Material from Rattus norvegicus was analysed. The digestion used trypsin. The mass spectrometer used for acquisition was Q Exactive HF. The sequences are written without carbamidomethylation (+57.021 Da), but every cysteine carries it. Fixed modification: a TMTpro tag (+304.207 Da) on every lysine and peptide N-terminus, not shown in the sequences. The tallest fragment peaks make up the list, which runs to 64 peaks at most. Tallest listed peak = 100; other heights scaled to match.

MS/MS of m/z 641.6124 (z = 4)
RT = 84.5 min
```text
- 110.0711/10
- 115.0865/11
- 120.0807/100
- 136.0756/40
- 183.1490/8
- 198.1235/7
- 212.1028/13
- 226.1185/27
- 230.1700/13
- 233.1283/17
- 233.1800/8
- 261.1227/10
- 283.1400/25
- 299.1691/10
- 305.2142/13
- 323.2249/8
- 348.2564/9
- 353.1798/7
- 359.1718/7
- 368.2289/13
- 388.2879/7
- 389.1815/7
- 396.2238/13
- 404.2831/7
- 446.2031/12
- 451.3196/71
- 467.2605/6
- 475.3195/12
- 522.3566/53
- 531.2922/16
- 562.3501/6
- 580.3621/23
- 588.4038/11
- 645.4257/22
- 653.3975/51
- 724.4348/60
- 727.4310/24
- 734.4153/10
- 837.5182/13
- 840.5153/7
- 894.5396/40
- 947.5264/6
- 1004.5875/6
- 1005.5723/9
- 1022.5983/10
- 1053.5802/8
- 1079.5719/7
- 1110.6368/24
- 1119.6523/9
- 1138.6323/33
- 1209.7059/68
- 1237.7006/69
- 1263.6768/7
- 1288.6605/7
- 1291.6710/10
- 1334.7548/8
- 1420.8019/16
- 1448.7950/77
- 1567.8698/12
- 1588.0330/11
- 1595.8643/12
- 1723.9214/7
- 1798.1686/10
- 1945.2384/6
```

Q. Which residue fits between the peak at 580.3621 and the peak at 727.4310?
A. A difference of 147.0689 is observed; it matches phenylalanine (F), residue mass 147.0684.

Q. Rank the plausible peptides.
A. YVRPGGGFVPNFQLFEK
How sure: very high

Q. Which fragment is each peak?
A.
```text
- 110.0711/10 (n/a)
- 115.0865/11 (n/a)
- 120.0807/100 (Imm-F)
- 136.0756/40 (Imm-Y)
- 183.1490/8 (n/a)
- 198.1235/7 (n/a)
- 212.1028/13 (int. PGG)
- 226.1185/27 (n/a)
- 230.1700/13 (n/a)
- 233.1283/17 (n/a)
- 233.1800/8 (n/a)
- 261.1227/10 (n/a)
- 283.1400/25 (n/a)
- 299.1691/10 (n/a)
- 305.2142/13 (whole tag)
- 323.2249/8 (n/a)
- 348.2564/9 (n/a)
- 353.1798/7 (n/a)
- 359.1718/7 (int. PNF)
- 368.2289/13 (n/a)
- 388.2879/7 (n/a)
- 389.1815/7 (n/a)
- 396.2238/13 (n/a)
- 404.2831/7 (n/a)
- 446.2031/12 (n/a)
- 451.3196/71 (y1)
- 467.2605/6 (n/a)
- 475.3195/12 (n/a)
- 522.3566/53 (n/a)
- 531.2922/16 (n/a)
- 562.3501/6 (y2-H2O)
- 580.3621/23 (y2)
- 588.4038/11 (n/a)
- 645.4257/22 (n/a)
- 653.3975/51 (n/a)
- 724.4348/60 (n/a)
- 727.4310/24 (y3)
- 734.4153/10 (n/a)
- 837.5182/13 (n/a)
- 840.5153/7 (y4)
- 894.5396/40 (n/a)
- 947.5264/6 (n/a)
- 1004.5875/6 (n/a)
- 1005.5723/9 (n/a)
- 1022.5983/10 (n/a)
- 1053.5802/8 (n/a)
- 1079.5719/7 (n/a)
- 1110.6368/24 (a8)
- 1119.6523/9 (n/a)
- 1138.6323/33 (b8)
- 1209.7059/68 (a9)
- 1237.7006/69 (b9)
- 1263.6768/7 (n/a)
- 1288.6605/7 (n/a)
- 1291.6710/10 (n/a)
- 1334.7548/8 (b10)
- 1420.8019/16 (a11)
- 1448.7950/77 (b11)
- 1567.8698/12 (a12)
- 1588.0330/11 (n/a)
- 1595.8643/12 (b12)
- 1723.9214/7 (b13)
- 1798.1686/10 (n/a)
- 1945.2384/6 (n/a)
```

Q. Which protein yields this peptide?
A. Glutathione peroxidase 6 (Gpx6, Q64625), residues 121 to 137; it is shared, with other genes numbering 1.

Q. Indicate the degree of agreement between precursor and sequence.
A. theoretical_mz=641.6134; error=-1.5 ppm.

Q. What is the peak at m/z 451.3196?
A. That's y1 at m/z 451.3196, in other words the last residue (K), charge 1+.

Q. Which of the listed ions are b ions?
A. b8, b9, b10, b11, b12 and b13.